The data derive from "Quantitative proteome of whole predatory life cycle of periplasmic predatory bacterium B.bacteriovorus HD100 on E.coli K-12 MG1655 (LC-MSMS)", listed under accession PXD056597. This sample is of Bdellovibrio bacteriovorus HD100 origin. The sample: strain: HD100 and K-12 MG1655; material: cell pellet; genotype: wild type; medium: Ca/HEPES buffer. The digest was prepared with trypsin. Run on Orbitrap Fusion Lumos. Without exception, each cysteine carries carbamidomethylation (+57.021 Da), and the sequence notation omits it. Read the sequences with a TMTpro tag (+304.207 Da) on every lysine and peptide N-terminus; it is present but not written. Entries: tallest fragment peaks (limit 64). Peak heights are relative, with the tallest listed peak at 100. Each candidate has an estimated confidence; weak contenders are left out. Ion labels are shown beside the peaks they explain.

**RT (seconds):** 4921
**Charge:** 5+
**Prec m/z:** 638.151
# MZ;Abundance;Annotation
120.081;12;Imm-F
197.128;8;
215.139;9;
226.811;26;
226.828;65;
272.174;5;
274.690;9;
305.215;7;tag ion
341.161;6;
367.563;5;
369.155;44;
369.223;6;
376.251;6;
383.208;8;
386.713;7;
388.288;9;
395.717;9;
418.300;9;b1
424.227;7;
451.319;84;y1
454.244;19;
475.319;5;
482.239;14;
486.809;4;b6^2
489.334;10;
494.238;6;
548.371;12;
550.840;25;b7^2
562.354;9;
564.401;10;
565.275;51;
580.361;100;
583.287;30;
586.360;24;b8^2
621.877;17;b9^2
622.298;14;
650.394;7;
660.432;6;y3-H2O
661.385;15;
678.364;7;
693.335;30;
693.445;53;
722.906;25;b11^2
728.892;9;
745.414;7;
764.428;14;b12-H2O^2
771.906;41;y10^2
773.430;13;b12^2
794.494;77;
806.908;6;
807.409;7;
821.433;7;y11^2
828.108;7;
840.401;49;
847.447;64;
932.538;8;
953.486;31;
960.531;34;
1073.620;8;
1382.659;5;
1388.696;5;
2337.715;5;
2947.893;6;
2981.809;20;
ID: LRELGVQAASDTVSDTEREFLNK
Probability: 90%
Elemental formula: C125[13C]14H230N34[15N]4O46
Calculated mass: 3185.7178 Da
Explained intensity: 23%
Bonds covered: 9 of 22
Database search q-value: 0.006
Precursor neutral mass: 3185.719 Da
Probably co-isolated: AIGDEGILFAQTMSR, 3+, precursor 638.34. Ions: b2 489.33, y4 494.24, y5 622.30, b4 661.39, y6 693.34, y7 840.40, b6 847.45, y8 953.49, b7 960.53, b8 1073.62